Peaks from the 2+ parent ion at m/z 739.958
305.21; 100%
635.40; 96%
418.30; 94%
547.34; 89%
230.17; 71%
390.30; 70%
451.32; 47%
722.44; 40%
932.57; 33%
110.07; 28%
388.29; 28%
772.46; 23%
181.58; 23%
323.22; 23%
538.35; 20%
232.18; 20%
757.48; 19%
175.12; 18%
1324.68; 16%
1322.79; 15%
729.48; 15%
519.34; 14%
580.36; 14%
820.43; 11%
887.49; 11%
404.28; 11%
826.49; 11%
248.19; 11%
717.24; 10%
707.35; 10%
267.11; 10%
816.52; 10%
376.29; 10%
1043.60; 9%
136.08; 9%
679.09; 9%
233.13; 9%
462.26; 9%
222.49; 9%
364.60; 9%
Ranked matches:
1. [TMTpro]-IEPLSPSK[TMTpro]: confident
Formula: C55[13C]14H117N11[15N]4O19 | Calculated mass: 1477.9001 Da | Intensity explained: 61% | Source protein: FXYD domain-containing ion transport regulator 5 (Fxyd5, P97808) | Protein's organism: Mus musculus | Neutral mass: 1477.901 Da
Peak labels: 451.32 y1, 538.35 y2, 635.40 y3, 722.44 y4, 932.57 y6, 418.30 b1, 547.34 b2, 757.48 b4, 1043.60 y7-H2O, 826.49 b5-H2O, 390.30 a1, 519.34 a2, 729.48 a4, 305.21 whole tag

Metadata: Origin (species): Mus musculus. Sample conditions: material: chondrocytes; extract: total protein (unenriched); fraction: 09. Peptides were generated by digestion with trypsin. The instrument in this experiment was Orbitrap Fusion Lumos.